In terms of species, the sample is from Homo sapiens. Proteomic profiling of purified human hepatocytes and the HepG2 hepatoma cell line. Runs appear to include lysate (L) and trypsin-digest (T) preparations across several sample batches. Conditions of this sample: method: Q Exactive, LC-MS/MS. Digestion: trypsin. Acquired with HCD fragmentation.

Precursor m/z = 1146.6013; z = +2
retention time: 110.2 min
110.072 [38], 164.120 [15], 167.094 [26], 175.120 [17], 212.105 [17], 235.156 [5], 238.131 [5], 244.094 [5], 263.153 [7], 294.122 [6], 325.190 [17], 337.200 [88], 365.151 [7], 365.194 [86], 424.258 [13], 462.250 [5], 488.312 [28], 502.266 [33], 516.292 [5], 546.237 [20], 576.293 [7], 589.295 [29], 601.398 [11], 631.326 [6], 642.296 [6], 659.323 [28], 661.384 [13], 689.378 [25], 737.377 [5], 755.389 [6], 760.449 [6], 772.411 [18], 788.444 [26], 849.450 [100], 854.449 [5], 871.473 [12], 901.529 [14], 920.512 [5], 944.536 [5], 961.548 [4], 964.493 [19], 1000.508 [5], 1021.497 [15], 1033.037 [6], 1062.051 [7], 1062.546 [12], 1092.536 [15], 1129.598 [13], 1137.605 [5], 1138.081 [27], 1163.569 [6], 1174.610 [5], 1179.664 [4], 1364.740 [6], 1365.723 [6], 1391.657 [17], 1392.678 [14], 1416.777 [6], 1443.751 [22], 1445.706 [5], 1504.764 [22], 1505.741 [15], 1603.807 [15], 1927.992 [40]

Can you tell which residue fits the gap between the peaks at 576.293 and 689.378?
The difference is 113.085, which corresponds to leucine or isoleucine (L/I), residue mass 113.084.

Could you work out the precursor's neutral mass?
(m/z − 1.00728) × 2 = 2291.188 Da.

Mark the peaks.
ion	m/z
y7	849.45
a4	337.20
b4	365.19
y18	1927.99
imm. H	110.07
y4	502.27
y5	589.30
parent-NH3++	1138.08
b8	788.44
b7	689.38
b15	1443.75
y14	1504.76
y8	964.49
y1	175.12
internal-PN	212.11
internal-PNI	325.19
y13	1391.66
y9	1021.50
y10	1092.54
y15	1603.81
b9	901.53
b11	1129.60
a7	661.38
internal-PNIV	424.26
b6	576.29
y11	1163.57
a8	760.45
y19++	1033.04
b5	462.25
internal-AGN[Deamidated]	244.09
parent-H2O++	1137.61

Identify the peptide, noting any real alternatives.
VAGHPNIVINNAAGN[Deamidated]FISPTER - near certain, 99%